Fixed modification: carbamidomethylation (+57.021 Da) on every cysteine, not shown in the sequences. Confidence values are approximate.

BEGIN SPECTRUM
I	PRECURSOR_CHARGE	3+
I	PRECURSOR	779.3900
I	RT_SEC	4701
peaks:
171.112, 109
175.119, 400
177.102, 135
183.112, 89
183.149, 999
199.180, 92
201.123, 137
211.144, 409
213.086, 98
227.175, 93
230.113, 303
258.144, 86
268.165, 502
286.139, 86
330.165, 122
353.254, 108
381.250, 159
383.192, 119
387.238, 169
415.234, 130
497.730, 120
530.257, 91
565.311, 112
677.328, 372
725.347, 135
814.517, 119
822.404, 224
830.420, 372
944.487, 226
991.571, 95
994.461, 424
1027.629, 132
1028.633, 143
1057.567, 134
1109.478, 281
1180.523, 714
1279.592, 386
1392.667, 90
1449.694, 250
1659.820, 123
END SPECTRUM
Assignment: PLGFFDPLGLVADGDQEKFDR (secure, 99%)
Monoisotopic mass: 2335.1485 Da
Mass error: -0.1 ppm
Explained intensity: 81%
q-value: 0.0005
Specificity: one end was not made by the enzyme
Ions assigned: 171.112 (int(LG)) | 175.119 (y1) | 183.149 (a2) | 211.144 (b2) | 213.086 (int(DP)) | 258.144 (int(EK)) | 268.165 (b3) | 286.139 (int(VAD)) | 381.250 (int(PLGL)) | 383.192 (int(DPLG)) | 387.238 (a4) | 415.234 (b4) | 497.730 (y8++) | 565.311 (y4) | 677.328 (b6) | 725.347 (y13++) | 822.404 (y6) | 830.420 (y15++) | 944.487 (b9) | 994.461 (y8) | 1057.567 (b10) | 1109.478 (y9) | 1180.523 (y10) | 1279.592 (y11) | 1392.667 (y12) | 1449.694 (y13) | 1659.820 (y15)

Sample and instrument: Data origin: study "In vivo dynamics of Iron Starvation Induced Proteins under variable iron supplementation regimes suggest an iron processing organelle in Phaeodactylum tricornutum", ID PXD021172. Sample: Phaeodactylum tricornutum. The sample: material: cells. The proteins underwent trypsin digestion. Analysis was carried out on Q Exactive Plus.